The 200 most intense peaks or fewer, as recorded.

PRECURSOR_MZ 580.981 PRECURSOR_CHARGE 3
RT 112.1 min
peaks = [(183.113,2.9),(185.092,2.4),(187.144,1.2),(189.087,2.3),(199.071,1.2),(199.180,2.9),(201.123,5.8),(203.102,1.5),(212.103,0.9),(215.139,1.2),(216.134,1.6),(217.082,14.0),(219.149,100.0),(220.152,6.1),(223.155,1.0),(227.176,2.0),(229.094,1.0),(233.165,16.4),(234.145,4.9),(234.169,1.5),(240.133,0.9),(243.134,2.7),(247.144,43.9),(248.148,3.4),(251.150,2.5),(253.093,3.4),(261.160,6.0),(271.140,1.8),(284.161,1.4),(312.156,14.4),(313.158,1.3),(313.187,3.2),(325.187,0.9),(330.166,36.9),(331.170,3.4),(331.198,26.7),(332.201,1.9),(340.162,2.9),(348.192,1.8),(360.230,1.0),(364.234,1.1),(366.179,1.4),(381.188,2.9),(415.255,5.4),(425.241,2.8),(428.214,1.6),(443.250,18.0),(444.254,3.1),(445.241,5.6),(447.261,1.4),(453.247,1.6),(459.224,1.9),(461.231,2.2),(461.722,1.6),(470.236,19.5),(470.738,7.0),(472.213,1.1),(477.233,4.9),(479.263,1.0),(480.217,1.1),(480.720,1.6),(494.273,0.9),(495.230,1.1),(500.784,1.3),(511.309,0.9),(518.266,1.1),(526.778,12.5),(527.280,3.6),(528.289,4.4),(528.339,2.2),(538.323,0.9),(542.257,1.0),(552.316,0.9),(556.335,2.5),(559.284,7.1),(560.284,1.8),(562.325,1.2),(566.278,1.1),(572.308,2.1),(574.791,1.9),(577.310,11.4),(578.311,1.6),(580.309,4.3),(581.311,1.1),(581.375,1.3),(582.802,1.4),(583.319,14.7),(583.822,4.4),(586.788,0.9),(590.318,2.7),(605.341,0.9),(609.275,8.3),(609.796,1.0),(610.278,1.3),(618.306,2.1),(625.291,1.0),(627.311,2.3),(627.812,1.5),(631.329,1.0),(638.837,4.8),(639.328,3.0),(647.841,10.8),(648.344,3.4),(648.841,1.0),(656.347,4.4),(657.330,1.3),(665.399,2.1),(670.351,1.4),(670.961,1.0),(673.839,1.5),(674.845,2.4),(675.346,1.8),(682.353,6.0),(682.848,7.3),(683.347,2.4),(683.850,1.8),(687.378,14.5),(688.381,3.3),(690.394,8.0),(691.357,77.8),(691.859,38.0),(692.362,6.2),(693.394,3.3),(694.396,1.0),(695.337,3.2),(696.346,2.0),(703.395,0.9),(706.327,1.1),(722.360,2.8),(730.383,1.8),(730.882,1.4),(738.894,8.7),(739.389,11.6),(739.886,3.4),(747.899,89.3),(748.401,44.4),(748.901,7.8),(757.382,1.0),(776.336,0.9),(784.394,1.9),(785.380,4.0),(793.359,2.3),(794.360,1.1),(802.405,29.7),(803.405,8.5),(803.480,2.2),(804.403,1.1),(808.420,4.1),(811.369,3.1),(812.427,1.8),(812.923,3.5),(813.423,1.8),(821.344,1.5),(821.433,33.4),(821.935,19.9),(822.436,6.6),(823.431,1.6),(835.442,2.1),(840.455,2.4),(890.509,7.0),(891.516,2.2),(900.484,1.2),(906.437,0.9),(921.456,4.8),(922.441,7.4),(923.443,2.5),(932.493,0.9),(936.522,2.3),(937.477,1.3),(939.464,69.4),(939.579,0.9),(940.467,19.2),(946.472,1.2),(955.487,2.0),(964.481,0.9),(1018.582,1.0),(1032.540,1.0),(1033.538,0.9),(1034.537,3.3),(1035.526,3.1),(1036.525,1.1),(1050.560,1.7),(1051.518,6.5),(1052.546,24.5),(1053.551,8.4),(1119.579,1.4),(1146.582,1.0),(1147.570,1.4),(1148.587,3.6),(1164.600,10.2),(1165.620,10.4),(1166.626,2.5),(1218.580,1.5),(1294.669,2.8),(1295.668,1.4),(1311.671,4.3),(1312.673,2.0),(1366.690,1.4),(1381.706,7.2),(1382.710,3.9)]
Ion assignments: 219.149 a2, 747.899 y13(2+), 691.357 y12(2+), 939.464 y8, 748.401 y13(2+) isotope, 247.144 b2, 691.859 y12(2+) isotope, 330.166 int. ISE, 821.433 y14(2+), 802.405 y7, 331.198 y3, 1052.546 y9, 821.935 y14(2+) isotope, 470.236 y8(2+), 940.467 y8 isotope, 443.250 int. ISEL, 233.165 int. FI-CO, 583.319 y10(2+), 687.378 y6, 312.156 int. ISE-H2O, 217.082 int. SE, 526.778 y9(2+), 739.389 y13-NH3(2+), 647.841 y11(2+), 738.894 y13-H2O(2+), 803.405 y7 isotope, 1053.551 y9 isotope, 748.901 y13(2+) 2nd isotope, 922.441 y8-NH3, 682.848 y12-NH3(2+), 1381.706 y12, 559.284 y5, 470.738 y8(2+) isotope, 822.436 y14(2+) 2nd isotope, 692.362 y12(2+) 2nd isotope, 220.152 a2 isotope, 682.353 y12-H2O(2+), 261.160 int. FI, 201.123 int. IS, 445.241 y4, 477.233 int. FISE, 234.145 y2, 638.837 y11-H2O(2+), 921.456 y8-H2O, 583.822 y10(2+) isotope, 785.380 y7-NH3, 1382.710 y12 isotope, 527.280 y9(2+) isotope, 812.923 y14-NH3(2+), 739.886 y13-NH3(2+) isotope, 648.344 y11(2+) isotope, 331.170 int. ISE isotope, 248.148 b2 isotope, 253.093 int. HD, 1034.537 y9-H2O, 688.381 y6 isotope, 313.187 y3-H2O, 1035.526 y9-NH3, 444.254 int. ISEL isotope, 639.328 y11-NH3(2+), 183.113 int. IS-H2O, 199.180 int. LI-CO, 381.188 int. HDK, 1294.669 y11, 243.134 int. EL, 251.150 int. IH, 923.443 y8-NH3 isotope, 683.347 y12-NH3(2+) isotope, 185.092 int. PS, 189.087 int. SE-CO, 461.231 y8-H2O(2+), 227.176 int. LI, 784.394 y7-H2O, 332.201 y3 isotope, 812.427 y14-H2O(2+), 560.284 y5 isotope, 348.192 int. FIS, 813.423 y14-NH3(2+) isotope, 683.850 y12-NH3(2+) 2nd isotope, 271.140 y5-H2O(2+), 461.722 y8-NH3(2+), 216.134 y2-H2O, 428.214 y4-NH3, 234.169 int. FI-CO isotope, 447.261 b4, 366.179 int. IHD, 1295.668 y11 isotope, 670.351 y6-NH3, 313.158 int. ISE-H2O isotope, 215.139 int. EL-CO, 199.071 int. SE-H2O, 495.230 int. HDKN, 472.213 int. DKNN, 364.234 int. LIH, 1036.525 y9-NH3 isotope, 804.403 y7 2nd isotope, 518.266 y9-NH3(2+), 542.257 y5-NH3, 648.841 y11(2+) 2nd isotope, 223.155 int. IH-CO, 479.263 int. LIHD, 229.094 int. NN, 360.230 b3, 212.103 int. NP, 494.273 int. IHDK
Candidate sequences:
* VFISELIHDKNNPSK: 99%
Modifications: none
Elemental formula: C78H125N21O24
Calculated mass: 1739.9206 Da
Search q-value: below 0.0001
Species: Chlorobaculum tepidum
Observed mass: 1739.921 Da
Residues whose order the peaks leave open: S14-K15

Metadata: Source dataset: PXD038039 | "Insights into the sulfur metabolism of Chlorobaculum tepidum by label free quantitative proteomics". Biological source: Chlorobaculum tepidum TLS. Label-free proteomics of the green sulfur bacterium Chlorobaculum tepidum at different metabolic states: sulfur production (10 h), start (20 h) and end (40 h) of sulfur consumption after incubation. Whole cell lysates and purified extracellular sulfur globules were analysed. Sample details: material: whole cell lysate; time: 40 hours post incubation. Cleavage enzyme: trypsin. Fragmentation technique: HCD.